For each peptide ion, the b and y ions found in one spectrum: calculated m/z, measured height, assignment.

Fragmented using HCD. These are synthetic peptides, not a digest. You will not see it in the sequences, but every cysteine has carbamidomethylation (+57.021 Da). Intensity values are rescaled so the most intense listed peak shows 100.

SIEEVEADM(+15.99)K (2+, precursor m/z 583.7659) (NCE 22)
147.113|3 y1
201.123|68 b2
294.148|9 y2
330.166|20 b3
354.665|4 y6^2+
409.175|13 y3
419.187|1 y7^2+
459.209|21 b4
480.212|23 y4
483.708|29 y8^2+
540.250|8 y9^2+
558.277|11 b5
609.255|46 y5
687.320|5 b6
708.323|31 y6
758.357|3 b7
837.366|36 y7
873.384|1 b8
966.408|100 y8
1020.419|2 b9

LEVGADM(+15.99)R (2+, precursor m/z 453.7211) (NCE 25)
175.119|1 y1
243.134|87 b2
254.613|1 y4^2+
283.124|2 y5^2+
322.154|12 y2
332.658|22 y6^2+
342.202|6 b3
397.179|1 y7^2+
399.224|1 b4
437.181|6 y3
470.261|1 b5
508.218|7 y4
565.240|63 y5
585.288|1 b6
664.308|100 y6
793.351|14 y7

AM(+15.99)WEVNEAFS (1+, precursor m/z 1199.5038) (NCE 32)
219.080|100 b2
253.118|4 y2
324.155|1 y3
405.159|73 b3
534.202|83 b4
567.241|3 y5
633.270|22 b5
747.313|6 b6
876.356|14 b7
947.393|4 b8

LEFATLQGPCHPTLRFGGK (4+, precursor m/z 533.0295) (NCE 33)
131.081|1 y3^2+
147.113|11 y1
204.134|3 y2
243.134|62 b2
261.156|3 y3
390.202|5 b3
408.224|4 y4
438.259|17 y8^2+
442.896|5 y12^3+
461.239|2 b4
506.788|10 y9^2+
523.277|4 y14^3+
562.287|5 b5
564.325|3 y5
574.631|4 b15^3+
586.803|4 y10^2+
623.654|6 b16^3+
635.330|22 y11^2+
663.840|100 y12^2+
727.870|22 y13^2+
778.457|3 y7
784.412|28 y14^2+
834.936|33 y15^2+
870.454|16 y16^2+
875.510|38 y8
1012.569|5 y9

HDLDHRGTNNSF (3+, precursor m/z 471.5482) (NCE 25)
166.086|48 y1
253.093|7 b2
253.118|16 y2
366.177|2 b3
367.161|1 y3
387.686|4 b6^2+
466.720|5 y8^2+
481.204|24 y4
523.742|33 b9^2+
524.234|11 y9^2+
580.763|100 b10^2+
624.279|42 b11^2+
638.289|2 y11^2+

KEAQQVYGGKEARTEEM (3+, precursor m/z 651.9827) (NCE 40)
150.058|40 y1
229.124|8 b4^2+
258.145|23 b2
293.153|9 b5^2+
329.182|15 b3
457.241|25 b4
554.259|14 y10^2+
585.299|54 b5
635.790|20 y11^2+
665.292|22 y5
684.367|33 b6
736.329|75 y6
749.354|16 y13^2+
865.372|90 y7
993.467|20 y8
1050.488|30 y9
1107.510|100 y10
1270.573|61 y11
1369.642|16 y12

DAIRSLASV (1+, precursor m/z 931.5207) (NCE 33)
187.071|5 b2
205.118|3 y2
276.155|2 y3
300.155|13 b3
456.257|26 b4
476.271|1 y5
543.289|8 b5
632.373|5 y6
656.373|5 b6
727.410|8 b7
745.457|4 y7
814.442|13 b8
816.494|100 y8

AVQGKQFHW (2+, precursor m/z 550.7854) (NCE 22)
171.113|23 b2
205.097|14 y1
299.171|22 b3
342.156|13 y2
356.193|3 b4
448.741|100 b8^2+
465.733|98 y7^2+
484.288|6 b5
489.224|5 y3
515.267|15 y8^2+
612.346|5 b6
617.283|11 y4
745.378|6 y5
759.415|17 b7
802.399|52 y6
896.474|20 b8
930.458|34 y7

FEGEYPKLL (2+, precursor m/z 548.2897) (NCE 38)
132.102|14 y1
235.670|1 y4^2+
245.186|14 y2
277.118|59 b2
334.140|20 b3
373.281|26 y3
463.182|6 b4
470.334|100 y4
633.397|21 y5
819.461|18 y7
948.504|6 y8
964.477|1 b8

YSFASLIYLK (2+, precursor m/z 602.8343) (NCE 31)
147.113|34 y1
251.103|63 b2
260.197|26 y2
398.171|10 b3
423.260|44 y3
469.208|4 b4
477.787|8 y8^2+
536.344|22 y4
649.428|15 y5
736.460|86 y6
782.408|13 b7
807.497|88 y7
954.566|100 y8
1041.598|63 y9

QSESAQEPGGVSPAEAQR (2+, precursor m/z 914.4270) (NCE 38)
175.119|12 y1
216.098|5 b2
303.178|5 y2
345.140|7 b3
374.215|16 y3
671.347|19 y6
758.379|19 y7
914.469|8 y9
971.490|11 y10
1068.543|100 y11
1197.586|10 y12
1325.644|5 y13
1396.682|4 y14
1483.714|5 y15

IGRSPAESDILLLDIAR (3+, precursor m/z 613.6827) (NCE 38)
171.113|3 b2
175.119|19 y1
246.156|6 y2
291.672|2 b6^2+
294.179|3 y5^2+
327.214|3 b3
356.193|9 b7^2+
359.240|39 y3
399.709|3 b8^2+
414.246|4 b4
457.222|38 b9^2+
474.267|36 y4
511.299|1 b5
513.764|7 b10^2+
570.306|3 b11^2+
582.336|14 b6
587.351|65 y5
683.390|4 b13^2+
700.435|69 y6
711.378|12 b7
798.410|3 b8
813.519|42 y7
913.437|100 b9
926.603|4 y8
1026.521|23 b10
1041.630|2 y9
1139.605|10 b11

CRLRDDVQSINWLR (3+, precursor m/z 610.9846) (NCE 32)
175.119|32 y1
288.203|4 y2
293.666|2 b4^2+
317.139|2 b2
351.179|27 b5^2+
408.693|100 b6^2+
458.227|3 b7^2+
474.282|7 y3
522.256|8 b8^2+
565.772|7 b9^2+
588.325|18 y4
622.314|3 b10^2+
679.336|36 b11^2+
701.409|9 y5
757.907|13 y12^2+
772.375|26 b12^2+
788.441|20 y6
828.917|18 b13^2+
916.500|13 y7
1015.568|41 y8
1130.595|10 y9

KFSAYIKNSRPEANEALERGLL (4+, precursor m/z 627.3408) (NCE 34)
132.102|35 y1
245.186|4 y2
276.171|9 b2
294.179|1 y5^2+
302.207|1 y3
347.191|2 b9^3+
350.721|8 y6^2+
355.697|1 b6^2+
363.203|4 b3
386.240|1 y7^2+
434.240|10 b4
458.309|19 y4
474.589|4 b12^3+
476.766|1 b8^2+
498.268|2 b13^3+
520.282|1 b9^2+
536.283|11 b14^3+
579.297|19 b15^3+
587.351|77 y5
597.303|27 b5
599.659|5 y16^3+
602.976|2 b16^3+
637.353|1 y17^3+
656.349|2 y12^2+
691.708|5 y18^3+
700.435|100 y6
710.387|18 b6
711.380|14 b12^2+
715.387|6 y19^3+
734.399|4 y13^2+
744.397|15 y20^3+
746.899|10 b13^2+
754.726|4 b20^3+
771.472|47 y7
777.915|17 y14^2+
792.420|5 b21^3+
793.420|24 y21^3+
803.920|30 b14^2+
834.937|61 y15^2+
838.482|2 b7
868.442|19 b15^2+
898.984|38 y16^2+
900.515|14 y8
903.960|9 b16^2+
955.526|12 y17^2+
1014.558|2 y9
1037.058|8 y18^2+
1072.577|5 y19^2+
1116.093|2 y20^2+